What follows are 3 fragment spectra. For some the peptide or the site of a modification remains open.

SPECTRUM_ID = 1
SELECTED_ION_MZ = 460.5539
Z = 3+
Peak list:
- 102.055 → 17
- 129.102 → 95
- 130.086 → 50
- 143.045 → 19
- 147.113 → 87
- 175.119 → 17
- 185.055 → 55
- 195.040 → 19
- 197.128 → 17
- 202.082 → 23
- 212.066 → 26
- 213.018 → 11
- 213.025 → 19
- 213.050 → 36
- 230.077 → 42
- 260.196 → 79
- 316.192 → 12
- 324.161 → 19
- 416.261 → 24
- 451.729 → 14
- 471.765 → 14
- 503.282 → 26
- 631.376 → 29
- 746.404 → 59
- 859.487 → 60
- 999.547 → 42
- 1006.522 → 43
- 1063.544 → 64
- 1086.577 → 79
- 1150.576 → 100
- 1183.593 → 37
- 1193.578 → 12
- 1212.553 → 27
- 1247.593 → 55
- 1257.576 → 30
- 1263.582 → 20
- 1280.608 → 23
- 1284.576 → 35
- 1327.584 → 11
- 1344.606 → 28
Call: DNSGM[Oxidation]IDKNELK (confidence 99%)
Monoisotopic mass: 1378.6398 Da
Taxon: Homo sapiens
Order not shown by the fragments: D1-N2, N9-E10
Ion assignments:
y1 +K: 147.113
y2 +L: 260.196
y4 +NE: 503.282
y5 +K: 631.376
y5^2: 316.192
y6 +D: 746.404
y7 +I: 859.487
y8 +M[Oxidation]: 1006.522
y9 +G: 1063.544
y10 +S: 1150.576
b2 +DN: 230.077
y1-H2O: 129.102
y1-NH3: 130.086
y9-CH4SO: 999.547
y10-CH4SO: 1086.577
y11-NH3: 1247.593
b2-H2O: 212.066
b2-NH3: 213.050
a2: 202.082
immonium E: 102.055

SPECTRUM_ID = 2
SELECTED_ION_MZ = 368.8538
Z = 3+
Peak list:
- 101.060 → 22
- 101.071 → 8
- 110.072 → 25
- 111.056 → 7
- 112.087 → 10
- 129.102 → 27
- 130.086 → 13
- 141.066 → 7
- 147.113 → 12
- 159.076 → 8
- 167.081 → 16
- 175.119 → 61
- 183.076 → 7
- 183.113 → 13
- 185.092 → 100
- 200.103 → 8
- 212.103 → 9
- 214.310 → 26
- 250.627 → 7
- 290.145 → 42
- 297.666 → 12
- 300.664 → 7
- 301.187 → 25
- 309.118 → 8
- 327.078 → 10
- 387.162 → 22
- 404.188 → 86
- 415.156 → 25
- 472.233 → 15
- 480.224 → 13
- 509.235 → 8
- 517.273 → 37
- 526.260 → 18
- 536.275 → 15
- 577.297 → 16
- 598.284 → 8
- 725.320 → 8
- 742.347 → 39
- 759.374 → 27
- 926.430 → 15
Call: ITMQNLNDR (confidence 50%); else LTMQNLNDR (confidence 50%)
Ion assignments, assuming the first:
y1 +R: 175.119
y2 +D: 290.145
y3 +N: 404.188
y4 +L: 517.273
y6 +QN: 759.374
y3-NH3: 387.162
y4-NH3^2: 250.627
y6-NH3: 742.347
immonium Q: 101.071
immonium R-NH3: 112.087

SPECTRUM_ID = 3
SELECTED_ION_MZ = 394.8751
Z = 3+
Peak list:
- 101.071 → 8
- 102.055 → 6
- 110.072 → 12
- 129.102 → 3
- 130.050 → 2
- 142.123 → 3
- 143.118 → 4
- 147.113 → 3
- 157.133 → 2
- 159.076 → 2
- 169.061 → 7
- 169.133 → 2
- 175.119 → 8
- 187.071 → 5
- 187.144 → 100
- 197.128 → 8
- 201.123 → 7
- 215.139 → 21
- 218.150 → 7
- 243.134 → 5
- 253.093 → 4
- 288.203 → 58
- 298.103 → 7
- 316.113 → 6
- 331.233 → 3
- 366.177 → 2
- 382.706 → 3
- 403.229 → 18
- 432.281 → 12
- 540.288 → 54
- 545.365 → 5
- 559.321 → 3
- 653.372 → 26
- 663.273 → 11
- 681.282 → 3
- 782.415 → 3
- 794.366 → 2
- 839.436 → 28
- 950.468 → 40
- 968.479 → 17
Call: TLEGELHDLR (confidence 99%)
Monoisotopic mass: 1181.6041 Da
Taxon: Homo sapiens
Order not shown by the fragments: T1-L2
Ion assignments:
y1 +R: 175.119
y2 +L: 288.203
y3 +D: 403.229
y4 +H: 540.288
y5 +L: 653.372
y6 +E: 782.415
y7 +G: 839.436
y8 +E: 968.479
b2 +TL: 215.139
y6-H2O^2: 382.706
y8-H2O: 950.468
b2-H2O: 197.128
a2: 187.144
internal EG-CO: 159.076
internal EG-H2O: 169.061
internal EG: 187.071
internal LE: 243.134
internal HD: 253.093
internal EGE-H2O: 298.103
internal EGE: 316.113
internal LHD: 366.177
immonium E: 102.055
immonium H: 110.072

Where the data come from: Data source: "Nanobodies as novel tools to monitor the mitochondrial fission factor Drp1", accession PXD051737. This sample is of Homo sapiens origin. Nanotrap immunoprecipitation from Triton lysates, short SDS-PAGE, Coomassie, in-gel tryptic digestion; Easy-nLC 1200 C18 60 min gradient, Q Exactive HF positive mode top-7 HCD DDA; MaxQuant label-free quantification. Digestion of the proteins employed trypsin. MS/MS acquired on Q Exactive HF. Fragments with a clear isotope pattern were recalculated as singly charged ions.